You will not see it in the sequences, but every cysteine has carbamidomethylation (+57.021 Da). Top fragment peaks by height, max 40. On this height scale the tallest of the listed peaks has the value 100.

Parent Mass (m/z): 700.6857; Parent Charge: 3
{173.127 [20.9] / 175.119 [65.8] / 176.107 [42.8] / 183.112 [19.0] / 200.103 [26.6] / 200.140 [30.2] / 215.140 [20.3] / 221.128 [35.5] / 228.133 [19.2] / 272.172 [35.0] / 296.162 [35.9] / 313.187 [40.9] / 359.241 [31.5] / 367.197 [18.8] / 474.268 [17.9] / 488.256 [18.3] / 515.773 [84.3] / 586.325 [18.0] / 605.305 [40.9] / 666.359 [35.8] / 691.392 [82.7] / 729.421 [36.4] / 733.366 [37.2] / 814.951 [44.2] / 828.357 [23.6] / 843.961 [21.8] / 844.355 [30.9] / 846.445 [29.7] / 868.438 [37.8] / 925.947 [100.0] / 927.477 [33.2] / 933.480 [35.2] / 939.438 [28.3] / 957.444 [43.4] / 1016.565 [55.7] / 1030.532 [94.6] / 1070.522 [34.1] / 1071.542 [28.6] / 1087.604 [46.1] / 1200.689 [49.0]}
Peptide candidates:
  SNSPAHYSLLPSLQMDALR (0.90)
Molecular formula: C91H146N26O29S | Monoisotopic mass: 2099.0470 Da | Precursor error: -5.6 ppm | Bond coverage: 10 of 18 | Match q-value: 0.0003 | From protein: Connector enhancer of kinase suppressor of ras 2 (Cnksr2, Q80YA9) | Precursor neutral mass: 2099.035 Da | Residues the ladder does not order: S1-S8, A17-L18
Assigned peaks:
175.119  y1
359.241  y3
474.268  y4
515.773  y9(2+)
605.305  y5
733.366  y6
844.355  b8
846.445  y7
933.480  y8
939.438  b9-H2O
957.444  b9
1030.532  y9
1070.522  b10

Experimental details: The biological material was derived from Mus musculus. The study tests a simple gas-curtain device (NanoBlow) that keeps contaminant ions out of the mass spectrometer inlet during nanoLC-MS. A mouse brain tryptic digest was injected repeatedly at two peptide loads to follow contaminant build-up and peptide identifications over many injections. Digestion protease: trypsin. Fragmentation was carried out by HCD, with Q Exactive as the instrument.